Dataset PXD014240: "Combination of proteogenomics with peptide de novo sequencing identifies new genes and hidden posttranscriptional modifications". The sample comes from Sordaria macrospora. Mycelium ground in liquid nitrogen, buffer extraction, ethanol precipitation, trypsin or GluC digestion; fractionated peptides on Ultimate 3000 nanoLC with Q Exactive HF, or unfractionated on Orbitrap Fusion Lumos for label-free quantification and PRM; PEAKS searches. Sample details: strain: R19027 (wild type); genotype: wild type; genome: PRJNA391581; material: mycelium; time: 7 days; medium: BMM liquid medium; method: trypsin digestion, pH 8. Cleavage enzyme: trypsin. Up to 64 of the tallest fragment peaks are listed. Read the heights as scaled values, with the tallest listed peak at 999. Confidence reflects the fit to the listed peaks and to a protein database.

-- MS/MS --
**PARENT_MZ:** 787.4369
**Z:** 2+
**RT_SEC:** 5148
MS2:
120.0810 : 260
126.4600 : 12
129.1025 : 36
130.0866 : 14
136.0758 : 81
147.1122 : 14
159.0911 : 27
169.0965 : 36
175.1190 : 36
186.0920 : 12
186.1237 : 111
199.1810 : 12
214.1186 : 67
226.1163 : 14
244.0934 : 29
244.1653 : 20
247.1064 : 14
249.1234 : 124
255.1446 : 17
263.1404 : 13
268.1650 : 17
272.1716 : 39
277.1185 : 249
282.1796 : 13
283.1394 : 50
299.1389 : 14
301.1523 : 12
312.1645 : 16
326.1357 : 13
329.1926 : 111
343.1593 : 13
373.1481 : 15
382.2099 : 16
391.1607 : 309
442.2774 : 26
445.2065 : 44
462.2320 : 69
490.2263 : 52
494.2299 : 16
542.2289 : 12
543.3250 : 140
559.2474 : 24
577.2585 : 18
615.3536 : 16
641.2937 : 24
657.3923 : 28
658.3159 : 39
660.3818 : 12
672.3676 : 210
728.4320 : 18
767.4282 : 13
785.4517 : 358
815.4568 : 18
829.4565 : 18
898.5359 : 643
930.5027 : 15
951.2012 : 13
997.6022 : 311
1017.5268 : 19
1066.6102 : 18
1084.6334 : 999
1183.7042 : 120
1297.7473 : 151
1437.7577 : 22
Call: FENVSVLLETLGPR [99%]
Modifications: none
Molecular formula: C71H116N18O22
Intensity explained: 87%
Cleavages seen: 12 of 13
Species: Sordaria macrospora
Matched peaks: [(1084.63, "y10"), (898.54, "y8"), (785.45, "y7"), (997.60, "y9"), (391.16, "b3"), (120.08, "F immonium"), (277.12, "b2"), (672.37, "y6"), (1297.75, "y12"), (543.33, "y5"), (249.12, "a2"), (1183.70, "y11"), (329.19, "y3"), (186.12, "internal-NV-CO"), (462.23, "a4"), (214.12, "internal-NV"), (490.23, "b4"), (283.14, "internal-NVS-H2O"), (272.17, "y2"), (658.32, "b6-H2O"), (175.12, "y1"), (244.09, "internal-EN"), (442.28, "y4"), (559.25, "b5-H2O"), (577.26, "b5"), (255.14, "y2-NH3"), (268.17, "internal-LGP"), (312.16, "y3-NH3"), (373.15, "b3-H2O"), (343.16, "internal-ENV"), (301.15, "internal-NVS")]